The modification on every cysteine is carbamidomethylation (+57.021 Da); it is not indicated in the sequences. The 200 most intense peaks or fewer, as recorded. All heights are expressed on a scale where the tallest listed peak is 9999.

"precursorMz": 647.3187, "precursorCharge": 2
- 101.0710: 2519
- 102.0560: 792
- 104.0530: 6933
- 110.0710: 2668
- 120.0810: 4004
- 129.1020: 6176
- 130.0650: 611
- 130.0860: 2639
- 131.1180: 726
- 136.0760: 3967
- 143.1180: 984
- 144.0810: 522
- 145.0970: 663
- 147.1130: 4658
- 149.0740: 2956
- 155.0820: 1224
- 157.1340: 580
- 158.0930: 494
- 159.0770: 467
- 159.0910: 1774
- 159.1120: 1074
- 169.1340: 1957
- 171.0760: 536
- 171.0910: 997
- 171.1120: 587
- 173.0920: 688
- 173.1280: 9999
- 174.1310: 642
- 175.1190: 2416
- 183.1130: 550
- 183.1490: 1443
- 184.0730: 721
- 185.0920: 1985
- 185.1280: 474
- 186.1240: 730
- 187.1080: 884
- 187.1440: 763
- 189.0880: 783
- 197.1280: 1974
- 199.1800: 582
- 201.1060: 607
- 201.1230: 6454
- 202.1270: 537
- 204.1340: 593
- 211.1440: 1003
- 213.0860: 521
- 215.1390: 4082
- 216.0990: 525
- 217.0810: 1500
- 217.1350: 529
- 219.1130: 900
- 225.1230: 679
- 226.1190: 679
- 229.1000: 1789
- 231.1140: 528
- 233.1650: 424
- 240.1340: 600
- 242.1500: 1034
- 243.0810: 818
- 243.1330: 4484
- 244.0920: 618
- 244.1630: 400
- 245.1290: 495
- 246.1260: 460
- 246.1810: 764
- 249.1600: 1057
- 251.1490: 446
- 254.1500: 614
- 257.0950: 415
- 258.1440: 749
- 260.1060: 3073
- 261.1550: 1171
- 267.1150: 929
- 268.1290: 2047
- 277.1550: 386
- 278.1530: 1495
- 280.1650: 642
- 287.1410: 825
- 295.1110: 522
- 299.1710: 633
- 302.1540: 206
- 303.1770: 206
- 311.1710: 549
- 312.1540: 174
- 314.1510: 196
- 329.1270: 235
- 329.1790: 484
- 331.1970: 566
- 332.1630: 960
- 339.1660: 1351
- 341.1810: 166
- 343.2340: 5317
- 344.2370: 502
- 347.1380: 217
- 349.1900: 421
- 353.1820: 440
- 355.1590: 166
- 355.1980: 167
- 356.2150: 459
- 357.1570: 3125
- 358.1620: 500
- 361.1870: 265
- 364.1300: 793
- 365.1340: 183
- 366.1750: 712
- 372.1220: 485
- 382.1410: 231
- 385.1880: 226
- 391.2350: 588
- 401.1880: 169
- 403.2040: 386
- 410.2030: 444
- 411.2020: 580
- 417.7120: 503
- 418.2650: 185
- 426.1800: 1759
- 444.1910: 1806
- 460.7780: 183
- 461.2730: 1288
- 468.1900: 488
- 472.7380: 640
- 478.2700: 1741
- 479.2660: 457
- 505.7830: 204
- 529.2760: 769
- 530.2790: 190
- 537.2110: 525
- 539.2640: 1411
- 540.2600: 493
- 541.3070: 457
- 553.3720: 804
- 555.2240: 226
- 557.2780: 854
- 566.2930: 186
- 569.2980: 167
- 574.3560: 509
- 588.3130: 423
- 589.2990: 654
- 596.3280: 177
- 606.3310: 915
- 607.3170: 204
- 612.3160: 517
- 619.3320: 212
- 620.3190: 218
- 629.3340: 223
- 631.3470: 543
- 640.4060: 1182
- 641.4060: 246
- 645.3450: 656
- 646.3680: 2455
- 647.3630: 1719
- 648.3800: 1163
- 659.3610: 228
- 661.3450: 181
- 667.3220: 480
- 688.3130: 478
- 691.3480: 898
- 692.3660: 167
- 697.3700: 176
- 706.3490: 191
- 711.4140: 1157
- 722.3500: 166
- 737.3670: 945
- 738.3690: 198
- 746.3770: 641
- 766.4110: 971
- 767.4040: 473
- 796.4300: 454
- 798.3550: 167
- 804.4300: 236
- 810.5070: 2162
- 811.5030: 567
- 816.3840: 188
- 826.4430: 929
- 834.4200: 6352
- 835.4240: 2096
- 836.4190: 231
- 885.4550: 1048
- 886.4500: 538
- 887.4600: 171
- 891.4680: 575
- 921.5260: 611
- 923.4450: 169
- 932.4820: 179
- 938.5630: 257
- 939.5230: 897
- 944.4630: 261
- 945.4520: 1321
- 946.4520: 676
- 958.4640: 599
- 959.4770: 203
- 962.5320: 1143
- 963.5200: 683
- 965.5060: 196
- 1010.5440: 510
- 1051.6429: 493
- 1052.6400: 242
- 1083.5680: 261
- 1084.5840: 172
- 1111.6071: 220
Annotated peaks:
- immonium Q, 101.0710
- immonium M, 104.0530
- y1-H2O, 129.1020
- y1-NH3, 130.0860
- y1, 147.1130
- a2, 173.1280
- a2 isotope, 174.1310
- b2-H2O, 183.1130
- b2, 201.1230
- b2 isotope, 202.1270
- y2, 278.1530
- internal-QSI-H2O, 311.1710
- b3-H2O, 314.1510
- internal-MQS-H2O, 329.1270
- internal-QSI, 329.1790
- b3, 332.1630
- internal-MQS, 347.1380
- internal-MQP, 357.1570
- internal-MQP isotope, 358.1620
- y3, 391.2350
- y7++, 417.7120
- internal-PMQS, 444.1910
- y8-H2O++, 472.7380
- y4, 478.2700
- a5, 529.2760
- a5 isotope, 530.2790
- b5-H2O, 539.2640
- b5, 557.2780
- y5-H2O, 588.3130
- y5-NH3, 589.2990
- y5, 606.3310
- b6, 688.3130
- y6, 737.3670
- y6 isotope, 738.3690
- b7-H2O, 798.3550
- b7, 816.3840
- y7, 834.4200
- y7 isotope, 835.4240
- y8-H2O, 944.4630
- y8-NH3, 945.4520
- y8-NH3 isotope, 946.4520
Assignment: SLMQPMQSIMK (confident)
Modified residues: none | Molecular formula: C54H96N14O16S3 | Precursor mass error: -4.8 ppm | Neutral mass: 1292.623 Da | Stretches of unproven order: S1-L2

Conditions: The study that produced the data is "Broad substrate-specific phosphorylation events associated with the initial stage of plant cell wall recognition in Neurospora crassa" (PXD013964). Sample species: Neurospora crassa. Sample details: strain: FGSC 2489; genotype: wild type; medium: Vogel's salts, pre-grown on 2% sucrose; treatment: glucomannodextrins; dose: 2 mM; time: 2 minute. Proteolysis was carried out with trypsin. The instrument used was Q Exactive.